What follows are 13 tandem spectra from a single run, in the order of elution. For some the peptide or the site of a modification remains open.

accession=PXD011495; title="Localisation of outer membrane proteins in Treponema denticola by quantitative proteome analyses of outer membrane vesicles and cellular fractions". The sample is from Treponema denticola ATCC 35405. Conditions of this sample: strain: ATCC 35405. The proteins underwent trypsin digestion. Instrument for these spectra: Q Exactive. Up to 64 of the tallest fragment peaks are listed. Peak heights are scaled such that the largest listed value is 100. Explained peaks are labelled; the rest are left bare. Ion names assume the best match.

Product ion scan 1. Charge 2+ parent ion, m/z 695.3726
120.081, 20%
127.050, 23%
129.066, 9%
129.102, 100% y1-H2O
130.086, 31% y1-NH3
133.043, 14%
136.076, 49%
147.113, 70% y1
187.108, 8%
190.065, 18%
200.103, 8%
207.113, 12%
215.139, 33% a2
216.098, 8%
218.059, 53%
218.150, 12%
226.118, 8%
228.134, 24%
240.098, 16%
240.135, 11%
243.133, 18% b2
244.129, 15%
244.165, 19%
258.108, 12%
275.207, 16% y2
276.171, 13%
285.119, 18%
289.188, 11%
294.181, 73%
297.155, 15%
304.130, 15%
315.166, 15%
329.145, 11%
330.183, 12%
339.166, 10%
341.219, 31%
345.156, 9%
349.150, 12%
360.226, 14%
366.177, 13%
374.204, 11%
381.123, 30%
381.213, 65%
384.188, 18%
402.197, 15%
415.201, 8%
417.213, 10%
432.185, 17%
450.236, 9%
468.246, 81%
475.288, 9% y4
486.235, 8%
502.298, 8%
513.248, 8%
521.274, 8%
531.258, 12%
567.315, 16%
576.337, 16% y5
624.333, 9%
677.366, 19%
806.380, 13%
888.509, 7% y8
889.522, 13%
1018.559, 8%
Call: IEQEAQLTAEKK as its M+2 isotope
Posterior probability: 0.65
Alternative assignments: IEQ[+0.9840]EAQLTAEKK as its M+1 isotope, 0.20; another sequence or form, 0.15

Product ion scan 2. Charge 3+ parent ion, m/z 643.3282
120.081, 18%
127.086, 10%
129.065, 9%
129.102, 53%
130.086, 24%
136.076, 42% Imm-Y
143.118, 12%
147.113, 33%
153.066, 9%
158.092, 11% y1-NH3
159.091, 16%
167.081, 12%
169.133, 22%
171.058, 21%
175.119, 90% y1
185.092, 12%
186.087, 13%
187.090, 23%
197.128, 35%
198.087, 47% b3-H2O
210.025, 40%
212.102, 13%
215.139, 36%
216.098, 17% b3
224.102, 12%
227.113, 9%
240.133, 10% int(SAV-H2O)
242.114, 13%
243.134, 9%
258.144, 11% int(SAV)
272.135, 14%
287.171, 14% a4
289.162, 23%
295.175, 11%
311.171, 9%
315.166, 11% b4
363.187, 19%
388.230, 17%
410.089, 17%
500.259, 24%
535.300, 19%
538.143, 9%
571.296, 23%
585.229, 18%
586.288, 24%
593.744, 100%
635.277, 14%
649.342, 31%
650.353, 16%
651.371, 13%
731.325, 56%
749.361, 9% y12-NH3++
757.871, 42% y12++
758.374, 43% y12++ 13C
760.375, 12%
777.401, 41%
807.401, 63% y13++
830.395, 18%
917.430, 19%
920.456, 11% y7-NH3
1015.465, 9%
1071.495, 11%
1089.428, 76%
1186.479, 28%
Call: GSAVVGQYQTYSEQVRR
Posterior probability: 0.80
Alternative assignments: another sequence or form, 0.20

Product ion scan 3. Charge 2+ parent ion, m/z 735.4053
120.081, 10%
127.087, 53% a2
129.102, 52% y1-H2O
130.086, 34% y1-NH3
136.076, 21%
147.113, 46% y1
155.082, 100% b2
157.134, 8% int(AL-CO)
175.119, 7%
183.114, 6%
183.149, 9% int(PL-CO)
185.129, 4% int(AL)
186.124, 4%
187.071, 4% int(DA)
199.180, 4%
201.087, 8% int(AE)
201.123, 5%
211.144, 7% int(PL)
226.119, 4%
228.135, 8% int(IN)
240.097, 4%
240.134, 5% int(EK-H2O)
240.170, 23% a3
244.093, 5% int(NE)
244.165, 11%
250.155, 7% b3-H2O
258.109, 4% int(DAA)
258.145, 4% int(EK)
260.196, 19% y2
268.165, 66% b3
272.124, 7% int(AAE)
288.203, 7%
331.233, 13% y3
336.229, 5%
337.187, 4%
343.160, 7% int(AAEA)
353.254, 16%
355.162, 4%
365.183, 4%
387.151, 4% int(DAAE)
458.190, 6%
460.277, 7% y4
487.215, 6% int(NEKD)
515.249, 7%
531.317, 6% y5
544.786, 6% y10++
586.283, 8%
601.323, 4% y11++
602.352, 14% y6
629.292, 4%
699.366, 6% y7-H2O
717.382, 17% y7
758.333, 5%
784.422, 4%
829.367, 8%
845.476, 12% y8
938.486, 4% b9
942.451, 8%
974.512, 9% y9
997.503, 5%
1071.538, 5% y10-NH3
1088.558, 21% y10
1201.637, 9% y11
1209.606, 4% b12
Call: GPLINEKDAAEALK as its M+1 isotope
Posterior probability: 0.99
Alternative assignments: n/a
Modified residues: none | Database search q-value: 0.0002 | Protein match: Glycerate dehydrogenase (hprA, Q73M93) | Residues: 242-255

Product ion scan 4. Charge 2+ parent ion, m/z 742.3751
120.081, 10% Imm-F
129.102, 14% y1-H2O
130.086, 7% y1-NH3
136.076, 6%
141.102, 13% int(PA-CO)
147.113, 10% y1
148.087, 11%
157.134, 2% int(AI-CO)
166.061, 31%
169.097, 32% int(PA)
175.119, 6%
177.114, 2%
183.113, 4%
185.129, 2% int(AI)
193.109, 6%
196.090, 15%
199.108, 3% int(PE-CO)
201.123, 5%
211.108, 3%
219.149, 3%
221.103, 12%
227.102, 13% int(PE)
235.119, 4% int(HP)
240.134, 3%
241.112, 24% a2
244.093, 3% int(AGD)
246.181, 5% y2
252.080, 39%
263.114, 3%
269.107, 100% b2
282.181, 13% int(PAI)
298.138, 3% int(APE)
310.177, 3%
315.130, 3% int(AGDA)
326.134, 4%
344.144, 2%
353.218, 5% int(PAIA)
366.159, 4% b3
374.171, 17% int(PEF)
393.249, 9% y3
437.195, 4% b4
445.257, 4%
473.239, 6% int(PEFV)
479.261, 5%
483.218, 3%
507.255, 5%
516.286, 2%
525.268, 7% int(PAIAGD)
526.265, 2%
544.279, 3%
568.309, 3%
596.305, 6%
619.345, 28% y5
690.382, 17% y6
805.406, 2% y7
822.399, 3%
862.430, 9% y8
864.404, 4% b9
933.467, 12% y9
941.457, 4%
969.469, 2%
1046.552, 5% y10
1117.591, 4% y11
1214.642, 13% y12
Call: MHPAIAGDAPEFVK as its M+1 isotope
Posterior probability: 0.99
Alternative assignments: n/a
Modified residues: none | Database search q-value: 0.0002 | Protein match: Pyruvate ferredoxin/flavodoxin oxidoreductase family protein (TDE_0665, Q73PY0) | Residues: 635-648

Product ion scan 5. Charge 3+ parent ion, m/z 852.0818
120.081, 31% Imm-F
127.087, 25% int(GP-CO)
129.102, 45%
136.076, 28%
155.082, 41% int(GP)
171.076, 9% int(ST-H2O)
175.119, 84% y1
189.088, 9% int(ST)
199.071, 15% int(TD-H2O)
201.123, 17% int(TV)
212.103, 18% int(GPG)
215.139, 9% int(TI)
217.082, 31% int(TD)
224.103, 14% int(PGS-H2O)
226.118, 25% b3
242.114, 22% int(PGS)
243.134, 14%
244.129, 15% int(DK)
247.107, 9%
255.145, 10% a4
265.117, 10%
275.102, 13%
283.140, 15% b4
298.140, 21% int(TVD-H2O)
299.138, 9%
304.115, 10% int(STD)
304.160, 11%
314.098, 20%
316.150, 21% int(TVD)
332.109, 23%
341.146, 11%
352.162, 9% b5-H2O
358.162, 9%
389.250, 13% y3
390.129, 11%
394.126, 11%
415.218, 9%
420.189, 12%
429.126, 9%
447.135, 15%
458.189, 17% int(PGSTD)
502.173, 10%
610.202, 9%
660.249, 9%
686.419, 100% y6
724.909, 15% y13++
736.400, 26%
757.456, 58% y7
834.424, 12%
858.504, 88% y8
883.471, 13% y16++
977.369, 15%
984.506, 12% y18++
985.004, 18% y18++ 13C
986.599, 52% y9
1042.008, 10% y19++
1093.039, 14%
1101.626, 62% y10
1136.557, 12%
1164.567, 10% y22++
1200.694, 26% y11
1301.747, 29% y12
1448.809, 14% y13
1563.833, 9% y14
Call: AGPGSTDSDTTDFTVDKTAPTVTIR as its M+1 isotope
Posterior probability: 0.99
Alternative assignments: n/a
Modified residues: none | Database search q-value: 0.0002 | Protein match: Uncharacterized protein (TDE_2708, Q73J68) | Residues: 549-573

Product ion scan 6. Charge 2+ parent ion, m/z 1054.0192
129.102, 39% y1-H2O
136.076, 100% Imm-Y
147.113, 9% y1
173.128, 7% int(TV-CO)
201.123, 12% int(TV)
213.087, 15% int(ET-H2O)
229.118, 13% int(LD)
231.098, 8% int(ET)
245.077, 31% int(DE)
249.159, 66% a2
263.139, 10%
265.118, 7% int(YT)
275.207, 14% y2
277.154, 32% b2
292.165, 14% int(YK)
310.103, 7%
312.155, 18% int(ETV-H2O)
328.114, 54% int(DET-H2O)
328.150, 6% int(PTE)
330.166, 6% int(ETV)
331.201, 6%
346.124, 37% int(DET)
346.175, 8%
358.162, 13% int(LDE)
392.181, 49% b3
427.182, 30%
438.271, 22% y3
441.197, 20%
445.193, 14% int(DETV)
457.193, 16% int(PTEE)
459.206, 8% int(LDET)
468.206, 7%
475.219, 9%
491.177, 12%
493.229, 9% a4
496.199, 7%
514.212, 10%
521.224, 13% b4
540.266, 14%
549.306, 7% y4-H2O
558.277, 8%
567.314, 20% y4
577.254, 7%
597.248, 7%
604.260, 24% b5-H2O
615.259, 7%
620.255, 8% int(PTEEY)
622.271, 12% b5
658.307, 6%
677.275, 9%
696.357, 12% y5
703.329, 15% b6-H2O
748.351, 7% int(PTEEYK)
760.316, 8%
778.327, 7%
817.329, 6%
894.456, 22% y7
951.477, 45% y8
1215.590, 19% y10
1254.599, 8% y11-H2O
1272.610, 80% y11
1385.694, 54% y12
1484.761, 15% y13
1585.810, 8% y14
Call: YLDETVLGYTGPTEEYKK as its M+1 isotope
Posterior probability: 0.99
Alternative assignments: n/a
Modified residues: none | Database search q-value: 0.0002 | Protein match: cysteine-S-conjugate beta-lyase (TDE_1669, Q73M41) | Residues: 56-73

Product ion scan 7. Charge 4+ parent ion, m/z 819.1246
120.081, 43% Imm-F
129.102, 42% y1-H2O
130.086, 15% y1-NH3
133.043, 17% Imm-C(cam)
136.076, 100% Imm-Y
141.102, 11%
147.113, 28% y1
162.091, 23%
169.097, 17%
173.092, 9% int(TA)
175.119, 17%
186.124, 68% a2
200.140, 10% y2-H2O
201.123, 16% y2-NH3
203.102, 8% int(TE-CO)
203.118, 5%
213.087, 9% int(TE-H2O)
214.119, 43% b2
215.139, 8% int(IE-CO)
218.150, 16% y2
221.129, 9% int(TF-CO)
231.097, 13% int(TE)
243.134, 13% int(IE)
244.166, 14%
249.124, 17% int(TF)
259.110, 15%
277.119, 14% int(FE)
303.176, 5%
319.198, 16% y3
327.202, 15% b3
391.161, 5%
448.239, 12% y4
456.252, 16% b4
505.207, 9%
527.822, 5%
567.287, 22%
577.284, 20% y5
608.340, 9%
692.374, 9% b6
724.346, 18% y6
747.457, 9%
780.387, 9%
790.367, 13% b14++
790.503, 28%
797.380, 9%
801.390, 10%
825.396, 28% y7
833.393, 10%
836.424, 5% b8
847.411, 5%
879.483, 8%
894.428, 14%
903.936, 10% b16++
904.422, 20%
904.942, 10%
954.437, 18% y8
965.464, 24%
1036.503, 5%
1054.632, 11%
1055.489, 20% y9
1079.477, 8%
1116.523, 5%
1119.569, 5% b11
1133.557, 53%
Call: NVIEVHGSPSVHYC[+57.0215]INC[+57.0215]SYTETFEETAK as its M+2 isotope
Posterior probability: 0.98
Alternative assignments: n/a
Modified residues: carbamidomethylation on C14 and carbamidomethylation on C17 | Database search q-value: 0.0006 | Protein match: NAD-dependent protein deacetylase (cobB, Q73KE1) | Residues: 117-144

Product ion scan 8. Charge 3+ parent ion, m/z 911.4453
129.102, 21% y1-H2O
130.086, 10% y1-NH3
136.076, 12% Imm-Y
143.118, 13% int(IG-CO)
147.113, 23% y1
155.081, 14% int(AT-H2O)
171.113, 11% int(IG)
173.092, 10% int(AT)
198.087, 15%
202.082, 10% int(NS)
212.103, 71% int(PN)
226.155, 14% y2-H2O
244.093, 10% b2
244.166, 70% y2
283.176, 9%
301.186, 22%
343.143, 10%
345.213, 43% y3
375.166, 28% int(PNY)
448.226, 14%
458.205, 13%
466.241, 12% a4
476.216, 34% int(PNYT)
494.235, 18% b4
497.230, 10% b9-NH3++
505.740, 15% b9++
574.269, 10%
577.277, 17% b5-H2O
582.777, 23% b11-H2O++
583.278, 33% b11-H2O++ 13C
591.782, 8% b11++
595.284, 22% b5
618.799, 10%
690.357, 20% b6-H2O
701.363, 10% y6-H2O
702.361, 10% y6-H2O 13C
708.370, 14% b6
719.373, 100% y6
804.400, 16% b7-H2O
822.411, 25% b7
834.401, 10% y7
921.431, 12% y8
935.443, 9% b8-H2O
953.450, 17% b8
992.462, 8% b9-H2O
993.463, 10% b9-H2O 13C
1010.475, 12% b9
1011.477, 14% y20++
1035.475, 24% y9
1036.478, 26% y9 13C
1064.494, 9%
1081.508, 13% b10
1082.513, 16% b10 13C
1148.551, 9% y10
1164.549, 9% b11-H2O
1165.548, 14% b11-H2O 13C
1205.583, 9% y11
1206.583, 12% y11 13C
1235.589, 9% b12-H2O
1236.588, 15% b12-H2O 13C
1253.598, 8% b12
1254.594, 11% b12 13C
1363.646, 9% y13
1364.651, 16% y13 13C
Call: ENLHTINMGATAIGTGINSDPNYTPK as its M+3 isotope
Posterior probability: 0.99
Alternative assignments: n/a
Modified residues: none | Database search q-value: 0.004 | Protein match: Aspartate ammonia-lyase, putative (TDE_1993, Q73L72) | Residues: 218-243

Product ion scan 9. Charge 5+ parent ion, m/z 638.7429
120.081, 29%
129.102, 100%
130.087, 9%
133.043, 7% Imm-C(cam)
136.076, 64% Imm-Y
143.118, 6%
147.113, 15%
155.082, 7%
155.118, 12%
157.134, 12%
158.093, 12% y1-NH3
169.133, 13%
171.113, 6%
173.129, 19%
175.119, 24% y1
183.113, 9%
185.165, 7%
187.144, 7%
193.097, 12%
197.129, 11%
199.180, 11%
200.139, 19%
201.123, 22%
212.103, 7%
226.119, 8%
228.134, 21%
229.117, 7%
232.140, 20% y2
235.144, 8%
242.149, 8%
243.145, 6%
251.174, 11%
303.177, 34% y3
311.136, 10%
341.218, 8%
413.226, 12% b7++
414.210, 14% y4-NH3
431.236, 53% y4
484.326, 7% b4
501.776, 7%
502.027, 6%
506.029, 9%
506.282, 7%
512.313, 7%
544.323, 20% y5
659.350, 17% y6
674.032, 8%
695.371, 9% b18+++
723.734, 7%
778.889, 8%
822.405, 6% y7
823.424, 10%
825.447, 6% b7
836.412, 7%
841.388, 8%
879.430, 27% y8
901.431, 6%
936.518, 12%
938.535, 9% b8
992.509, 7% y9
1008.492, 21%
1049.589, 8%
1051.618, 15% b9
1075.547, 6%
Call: KINKPEDILKPGDKVTC[+57.0215]M[+15.9949]ILGYDIQAGR as its M+1 isotope
Posterior probability: 0.85
Alternative assignments: KINKPEDILKP[+15.9949]GDKVTC[+57.0215]MILGYDIQAGR as its M+1 isotope, 0.10
Modified residues: carbamidomethylation on C17 and oxidation on M18 | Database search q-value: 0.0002 | Protein match: Cytidylate kinase (cmk, Q73KY7) | Residues: 565-592

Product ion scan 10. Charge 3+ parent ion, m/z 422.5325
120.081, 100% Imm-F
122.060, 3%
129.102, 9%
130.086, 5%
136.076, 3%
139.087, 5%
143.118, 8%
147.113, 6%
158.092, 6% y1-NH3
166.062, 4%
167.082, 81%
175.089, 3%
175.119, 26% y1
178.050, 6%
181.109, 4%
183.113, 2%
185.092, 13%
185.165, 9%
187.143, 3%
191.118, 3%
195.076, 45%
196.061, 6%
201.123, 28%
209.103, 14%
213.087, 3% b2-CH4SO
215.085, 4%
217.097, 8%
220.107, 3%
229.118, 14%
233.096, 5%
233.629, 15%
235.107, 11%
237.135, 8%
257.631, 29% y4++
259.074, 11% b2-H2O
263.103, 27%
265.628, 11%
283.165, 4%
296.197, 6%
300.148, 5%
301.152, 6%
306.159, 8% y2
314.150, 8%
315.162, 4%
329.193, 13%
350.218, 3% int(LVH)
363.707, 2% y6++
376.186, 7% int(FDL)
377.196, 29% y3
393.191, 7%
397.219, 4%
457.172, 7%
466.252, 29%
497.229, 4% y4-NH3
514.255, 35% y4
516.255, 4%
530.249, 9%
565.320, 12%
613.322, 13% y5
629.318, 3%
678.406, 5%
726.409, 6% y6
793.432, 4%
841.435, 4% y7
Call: EM[+15.9949]FDLVHAMR as its M+1 isotope
Posterior probability: 0.99
Alternative assignments: n/a
Modified residues: oxidation on M2 | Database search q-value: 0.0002 | Protein match: Fructose-bisphosphate aldolase class 1 (fda, Q73QV3) | Residues: 45-54

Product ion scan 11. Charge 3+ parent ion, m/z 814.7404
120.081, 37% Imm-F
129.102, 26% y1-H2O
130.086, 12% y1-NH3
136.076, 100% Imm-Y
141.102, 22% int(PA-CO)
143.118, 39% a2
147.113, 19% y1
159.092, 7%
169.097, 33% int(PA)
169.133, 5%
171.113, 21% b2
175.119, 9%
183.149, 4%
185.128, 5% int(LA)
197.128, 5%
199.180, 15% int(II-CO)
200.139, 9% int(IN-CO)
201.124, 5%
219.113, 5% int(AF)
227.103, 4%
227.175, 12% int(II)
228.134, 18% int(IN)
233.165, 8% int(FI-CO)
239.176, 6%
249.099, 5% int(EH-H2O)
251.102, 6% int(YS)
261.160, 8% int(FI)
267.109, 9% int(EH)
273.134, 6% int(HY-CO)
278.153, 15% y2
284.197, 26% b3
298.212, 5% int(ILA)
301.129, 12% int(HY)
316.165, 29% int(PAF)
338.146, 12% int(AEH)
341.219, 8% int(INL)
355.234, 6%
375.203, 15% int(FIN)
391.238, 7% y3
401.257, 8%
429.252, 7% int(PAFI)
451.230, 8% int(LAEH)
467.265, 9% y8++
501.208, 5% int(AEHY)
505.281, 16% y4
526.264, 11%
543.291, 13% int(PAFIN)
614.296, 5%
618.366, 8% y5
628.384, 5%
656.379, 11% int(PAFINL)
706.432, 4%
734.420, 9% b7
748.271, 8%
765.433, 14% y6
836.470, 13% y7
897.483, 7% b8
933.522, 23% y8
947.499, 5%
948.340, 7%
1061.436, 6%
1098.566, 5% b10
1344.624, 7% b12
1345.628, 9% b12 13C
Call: GIILAEHYSNMDYPAFINLMK as its M+2 isotope
Posterior probability: 0.98
Alternative assignments: n/a
Modified residues: none | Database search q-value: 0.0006 | Protein match: Phospholipid/glycerol acyltransferase domain-containing protein (TDE_2222, Q73KJ6) | Residues: 76-96

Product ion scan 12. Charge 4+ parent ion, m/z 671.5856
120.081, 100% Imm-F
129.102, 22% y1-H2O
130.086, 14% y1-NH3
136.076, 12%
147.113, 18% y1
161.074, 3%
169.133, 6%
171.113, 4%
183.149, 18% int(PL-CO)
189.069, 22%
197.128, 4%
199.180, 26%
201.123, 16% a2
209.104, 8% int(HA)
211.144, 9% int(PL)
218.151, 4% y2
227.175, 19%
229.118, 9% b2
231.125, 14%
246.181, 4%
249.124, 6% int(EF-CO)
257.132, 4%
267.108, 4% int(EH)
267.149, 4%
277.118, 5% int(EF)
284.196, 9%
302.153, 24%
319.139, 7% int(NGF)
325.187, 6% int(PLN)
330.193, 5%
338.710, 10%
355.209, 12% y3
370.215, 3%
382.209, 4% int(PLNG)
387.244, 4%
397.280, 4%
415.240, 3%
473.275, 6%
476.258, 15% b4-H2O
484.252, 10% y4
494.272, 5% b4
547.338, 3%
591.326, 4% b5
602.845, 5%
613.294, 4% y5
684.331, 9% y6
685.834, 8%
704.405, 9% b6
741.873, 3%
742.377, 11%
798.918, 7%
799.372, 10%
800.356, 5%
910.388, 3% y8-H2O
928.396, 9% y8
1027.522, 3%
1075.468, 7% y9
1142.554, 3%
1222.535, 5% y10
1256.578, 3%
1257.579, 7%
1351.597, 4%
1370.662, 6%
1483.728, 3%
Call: DLKHPLPLNGFVEFFEDAEEHAK as its M+1 isotope
Posterior probability: 0.90
Alternative assignments: DLKHPLPLN[+0.9840]GFVEFFEDAEEHAK, 0.05
Modified residues: none | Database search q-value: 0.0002 | Protein match: Glutamyl-tRNA(Gln) amidotransferase subunit A (gatA, Q73Q68) | Residues: 35-57

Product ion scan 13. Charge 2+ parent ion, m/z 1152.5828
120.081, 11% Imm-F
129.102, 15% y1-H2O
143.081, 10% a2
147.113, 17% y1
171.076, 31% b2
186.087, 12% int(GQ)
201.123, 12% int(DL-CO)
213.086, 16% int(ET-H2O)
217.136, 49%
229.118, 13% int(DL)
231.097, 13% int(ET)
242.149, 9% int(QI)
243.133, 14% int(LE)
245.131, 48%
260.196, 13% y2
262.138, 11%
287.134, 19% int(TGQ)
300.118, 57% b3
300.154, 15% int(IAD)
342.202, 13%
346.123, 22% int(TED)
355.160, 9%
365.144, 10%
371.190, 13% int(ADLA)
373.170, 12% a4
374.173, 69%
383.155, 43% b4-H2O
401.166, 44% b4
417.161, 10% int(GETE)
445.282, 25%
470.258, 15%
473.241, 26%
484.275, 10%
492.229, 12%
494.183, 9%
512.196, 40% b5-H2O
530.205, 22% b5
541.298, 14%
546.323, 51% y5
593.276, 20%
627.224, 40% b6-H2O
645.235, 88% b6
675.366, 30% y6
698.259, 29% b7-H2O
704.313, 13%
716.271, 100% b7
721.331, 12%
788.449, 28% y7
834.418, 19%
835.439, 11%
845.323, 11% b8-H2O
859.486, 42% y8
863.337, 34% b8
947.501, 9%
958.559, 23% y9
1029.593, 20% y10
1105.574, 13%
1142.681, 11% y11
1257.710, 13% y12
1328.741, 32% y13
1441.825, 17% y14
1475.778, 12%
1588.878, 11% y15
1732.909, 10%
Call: [+26.0157]-SGETEDAFIADLAVALETGQIK
Posterior probability: 0.90
Alternative assignments: n/a
Modified residues: an acetaldehyde adduct on the N-terminus | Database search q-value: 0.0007 | Protein match: Enolase (eno, Q73P50) | Residues: 371-392